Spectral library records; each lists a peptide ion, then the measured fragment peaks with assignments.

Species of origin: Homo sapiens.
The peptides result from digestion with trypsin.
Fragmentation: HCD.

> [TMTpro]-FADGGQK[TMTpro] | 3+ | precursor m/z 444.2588
pk 110.071 463
pk 115.050 135 <GG internal>
pk 120.081 241 <F immonium>
pk 136.075 66
pk 141.066 25
pk 143.118 107
pk 145.060 35 <DG-CO internal>
pk 159.100 30
pk 169.060 37
pk 173.055 65 <DG internal>
pk 175.119 84
pk 186.087 56 <GQ internal>
pk 187.071 101 <AD internal>
pk 194.648 89
pk 226.164 79 <y1++>
pk 230.171 119
pk 255.144 30
pk 281.189 94
pk 281.680 155 <y2-NH3++>
pk 301.678 66
pk 302.675 29
pk 305.216 395 <whole tag>
pk 310.191 32 <y3-NH3++>
pk 311.188 195
pk 317.193 27
pk 319.678 64
pk 323.226 37
pk 325.186 148
pk 346.219 57
pk 346.720 125
pk 353.223 34
pk 388.289 114
pk 390.303 26
pk 418.229 49
pk 420.244 73
pk 424.289 139 <a1>
pk 434.258 58
pk 450.317 43
pk 451.321 1000 <y1>
pk 452.284 596 <b1>
pk 454.252 44
pk 455.255 47
pk 461.305 25
pk 495.325 32 <a2>
pk 523.321 515 <b2>
pk 550.333 27
pk 562.352 289 <y2-NH3>
pk 569.280 33
pk 571.309 40
pk 578.326 176
pk 579.380 60 <y2>
pk 597.285 53
pk 598.389 60
pk 619.375 32 <y3-NH3>
pk 638.347 298 <b3>
pk 695.368 160 <b4>
pk 706.386 29
pk 717.347 53
pk 724.398 29 <a5>
pk 726.378 65
pk 731.387 26
pk 732.394 31
pk 734.386 49 <b5-H2O>
pk 752.390 94 <b5>
Confidence: very strong

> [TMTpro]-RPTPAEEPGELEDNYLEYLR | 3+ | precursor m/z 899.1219
pk 110.071 129
pk 112.087 153 <R-NH3 immonium>
pk 136.075 593 <Y immonium>
pk 155.081 269 <PG internal>
pk 158.092 155 <y1-NH3>
pk 175.119 861 <y1>
pk 187.071 155 <GE internal>
pk 227.746 290
pk 230.171 210
pk 231.162 146 <b1++>
pk 257.124 137
pk 284.124 326 <EPG internal>
pk 288.202 131 <y2>
pk 305.215 324 <whole tag>
pk 444.290 157
pk 451.266 471 <y3>
pk 451.320 576
pk 461.315 146 <b1>
pk 463.780 521
pk 478.778 447 <b6++>
pk 521.291 131
pk 529.302 631
pk 543.297 515 <b7++>
pk 580.309 257 <y4>
pk 591.824 193 <b8++>
pk 620.337 259 <b9++>
pk 642.390 208 <b3-NH3>
pk 670.862 159
pk 671.362 251
pk 684.857 437 <b10++>
pk 685.361 497 <b10++ isotope>
pk 693.391 341 <y5>
pk 713.425 132
pk 741.403 161 <b11++>
pk 745.455 391
pk 805.920 139 <b12++>
pk 806.391 164
pk 842.508 161
pk 856.456 287 <y6>
pk 863.429 226 <b13++>
pk 863.937 278 <b13++ isotope>
pk 893.457 160 <precursor-NH3+++>
pk 920.457 195 <b14++>
pk 920.961 270 <b14++ isotope>
pk 926.553 146
pk 956.553 302 <b6>
pk 970.499 1000 <y7>
pk 1002.489 211
pk 1057.590 363
pk 1085.535 329 <y8>
pk 1197.544 136 <y9-NH3>
pk 1214.564 489 <y9>
pk 1246.101 198
pk 1259.605 204
pk 1262.614 203
pk 1267.619 251
pk 1268.107 598
pk 1327.652 375 <y10>
pk 1426.740 171
pk 1456.692 146 <y11>
pk 1513.712 234 <y12>
pk 1514.706 359 <y12 isotope>
pk 1610.765 391 <y13>
pk 1611.771 668 <y13 isotope>
Confidence: very strong